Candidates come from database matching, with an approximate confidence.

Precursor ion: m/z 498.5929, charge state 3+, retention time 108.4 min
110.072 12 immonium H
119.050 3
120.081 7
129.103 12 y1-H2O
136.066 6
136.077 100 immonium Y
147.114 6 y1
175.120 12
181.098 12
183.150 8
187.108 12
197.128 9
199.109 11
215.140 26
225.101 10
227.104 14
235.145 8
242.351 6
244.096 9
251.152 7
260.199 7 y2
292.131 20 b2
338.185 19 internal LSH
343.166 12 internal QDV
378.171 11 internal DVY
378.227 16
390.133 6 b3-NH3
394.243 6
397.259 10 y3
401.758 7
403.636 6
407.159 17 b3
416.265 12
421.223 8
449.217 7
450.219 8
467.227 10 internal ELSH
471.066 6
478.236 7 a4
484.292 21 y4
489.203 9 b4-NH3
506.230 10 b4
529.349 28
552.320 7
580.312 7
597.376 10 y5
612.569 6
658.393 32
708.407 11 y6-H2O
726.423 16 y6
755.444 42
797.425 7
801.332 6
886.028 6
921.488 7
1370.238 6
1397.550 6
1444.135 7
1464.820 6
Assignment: YQDVYVELSHIK
Assignment confidence: 99%
PTMs: none; Calculated monoisotopic mass: 1492.7562 Da; Protein match: TRIO and F-actin-binding protein (TRIOBP, Q9H2D6); Measured neutral mass: 1492.757 Da

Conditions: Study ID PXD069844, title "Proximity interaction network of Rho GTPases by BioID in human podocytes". The origin of the sample is Homo sapiens. Conditions of this sample: material: immortalized podocytes, streptavidin pulldown; treatment: BioID bait Cdc42; genotype: nucleotide-free mutant. Enzyme: trypsin. Measurements were performed with Orbitrap Fusion as the instrument.